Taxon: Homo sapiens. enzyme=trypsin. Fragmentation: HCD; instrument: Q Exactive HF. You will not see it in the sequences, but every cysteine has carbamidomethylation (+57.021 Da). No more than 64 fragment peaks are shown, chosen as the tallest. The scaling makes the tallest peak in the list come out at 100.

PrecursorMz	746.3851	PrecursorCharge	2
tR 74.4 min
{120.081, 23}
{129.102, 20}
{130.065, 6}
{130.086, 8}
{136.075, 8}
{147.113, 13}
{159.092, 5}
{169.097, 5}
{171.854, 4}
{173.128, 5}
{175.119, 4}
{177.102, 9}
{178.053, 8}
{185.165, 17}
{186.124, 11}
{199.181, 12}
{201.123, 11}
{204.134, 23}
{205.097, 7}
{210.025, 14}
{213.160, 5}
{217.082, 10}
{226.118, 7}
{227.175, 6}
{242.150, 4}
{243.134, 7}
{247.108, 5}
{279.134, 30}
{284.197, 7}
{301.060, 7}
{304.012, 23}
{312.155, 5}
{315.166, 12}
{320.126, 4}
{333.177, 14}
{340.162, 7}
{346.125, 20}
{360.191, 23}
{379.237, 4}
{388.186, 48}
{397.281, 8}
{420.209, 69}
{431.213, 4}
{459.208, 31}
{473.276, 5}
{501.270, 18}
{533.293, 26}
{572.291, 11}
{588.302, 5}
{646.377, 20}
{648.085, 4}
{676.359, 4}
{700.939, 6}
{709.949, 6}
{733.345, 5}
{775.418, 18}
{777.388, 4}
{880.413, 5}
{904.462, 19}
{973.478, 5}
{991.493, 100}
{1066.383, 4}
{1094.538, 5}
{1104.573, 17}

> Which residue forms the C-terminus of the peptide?
Lysine [K].

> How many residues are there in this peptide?
It contains 13 residues.

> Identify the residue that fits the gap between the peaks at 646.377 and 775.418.
A difference of 129.041 is observed; it matches glutamate (E), residue mass 129.043.

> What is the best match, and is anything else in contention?
[-17.0265]-QYIISEELISEGK
Assignment confidence: 0.99
Could also be: none close

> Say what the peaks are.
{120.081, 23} unassigned
{129.102, 20} y1-H2O
{130.065, 6} unassigned
{130.086, 8} y1-NH3
{136.075, 8} imm(Y)
{147.113, 13} y1
{159.092, 5} unassigned
{169.097, 5} unassigned
{171.854, 4} unassigned
{173.128, 5} internal-IS-CO
{175.119, 4} unassigned
{177.102, 9} unassigned
{178.053, 8} unassigned
{185.165, 17} unassigned
{186.124, 11} y2-H2O
{199.181, 12} internal-II-CO
{201.123, 11} internal-IS
{204.134, 23} y2
{205.097, 7} unassigned
{210.025, 14} unassigned
{213.160, 5} unassigned
{217.082, 10} internal-SE
{226.118, 7} unassigned
{227.175, 6} internal-II
{242.150, 4} unassigned
{243.134, 7} internal-EL
{247.108, 5} a2
{279.134, 30} unassigned
{284.197, 7} unassigned
{301.060, 7} unassigned
{304.012, 23} unassigned
{312.155, 5} unassigned
{315.166, 12} y3-H2O
{320.126, 4} unassigned
{333.177, 14} y3
{340.162, 7} unassigned
{346.125, 20} internal-SEE
{360.191, 23} a3
{379.237, 4} unassigned
{388.186, 48} b3
{397.281, 8} unassigned
{420.209, 69} y4
{431.213, 4} unassigned
{459.208, 31} internal-ISEE
{473.276, 5} a4
{501.270, 18} b4
{533.293, 26} y5
{572.291, 11} unassigned
{588.302, 5} b5
{646.377, 20} y6
{648.085, 4} unassigned
{676.359, 4} unassigned
{700.939, 6} unassigned
{709.949, 6} unassigned
{733.345, 5} unassigned
{775.418, 18} y7
{777.388, 4} unassigned
{880.413, 5} unassigned
{904.462, 19} y8
{973.478, 5} y9-H2O
{991.493, 100} y9
{1066.383, 4} unassigned
{1094.538, 5} unassigned
{1104.573, 17} y10

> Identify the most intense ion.
m/z: 991.493 | Ion: y9 | Description: the last 9 residues (SEELISEGK), charge 1+

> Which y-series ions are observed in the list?
y1, y2, y3, y4, y5, y6, y7, y8, y9 and y10.

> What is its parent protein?
ADP-sugar pyrophosphatase (NUDT5, Q9UKK9), residues 15 to 27.

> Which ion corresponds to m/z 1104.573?
Ion: y10. m/z: 1104.573. Corresponds to the last 10 residues (ISEELISEGK), charge 1+.